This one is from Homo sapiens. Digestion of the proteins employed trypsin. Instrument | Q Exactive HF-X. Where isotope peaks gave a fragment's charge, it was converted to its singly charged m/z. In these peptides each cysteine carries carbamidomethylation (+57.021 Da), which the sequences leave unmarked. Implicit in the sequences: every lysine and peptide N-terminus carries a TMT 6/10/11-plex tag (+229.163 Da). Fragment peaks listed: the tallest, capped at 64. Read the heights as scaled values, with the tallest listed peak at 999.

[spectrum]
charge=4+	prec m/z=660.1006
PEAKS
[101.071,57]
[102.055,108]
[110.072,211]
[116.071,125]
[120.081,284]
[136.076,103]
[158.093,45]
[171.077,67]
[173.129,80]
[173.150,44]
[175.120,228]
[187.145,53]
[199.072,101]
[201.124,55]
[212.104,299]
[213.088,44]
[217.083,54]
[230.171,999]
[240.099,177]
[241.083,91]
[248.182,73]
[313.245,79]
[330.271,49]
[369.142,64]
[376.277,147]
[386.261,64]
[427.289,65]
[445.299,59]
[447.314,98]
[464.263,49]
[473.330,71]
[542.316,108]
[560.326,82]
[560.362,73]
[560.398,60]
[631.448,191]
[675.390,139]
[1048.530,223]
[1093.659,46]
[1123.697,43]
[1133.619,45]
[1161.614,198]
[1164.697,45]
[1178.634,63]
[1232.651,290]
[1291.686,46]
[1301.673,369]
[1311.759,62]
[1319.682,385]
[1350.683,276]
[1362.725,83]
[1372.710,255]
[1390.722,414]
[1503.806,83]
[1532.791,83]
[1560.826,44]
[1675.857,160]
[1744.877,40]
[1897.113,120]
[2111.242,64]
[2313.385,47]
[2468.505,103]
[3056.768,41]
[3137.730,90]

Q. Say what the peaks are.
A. y1 +P at 116.071 | y2 +K at 473.330 | y3 +S at 560.362 | y4 +D at 675.390 | b7 at 1048.530 | b8 +I at 1161.614 | b9 +A at 1232.651 | b10 +S at 1319.682 | b11 +A at 1390.722 | b12 +L at 1503.806 | b13 +G at 1560.826 | b14 +D at 1675.857 | b10-18 at 1301.673 | b11-18 at 1372.710 | b15-18 at 1744.877 | a8 at 1133.619 | a10 at 1291.686 | a11 at 1362.725 | internal DSK-18 at 542.316 | internal DSK at 560.326 | imm(E) at 102.055 | imm(F) at 120.081 | intact tag at 230.171

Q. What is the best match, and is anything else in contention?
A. {"DRPSFSEIASALGDSTVDSKP": "99%"}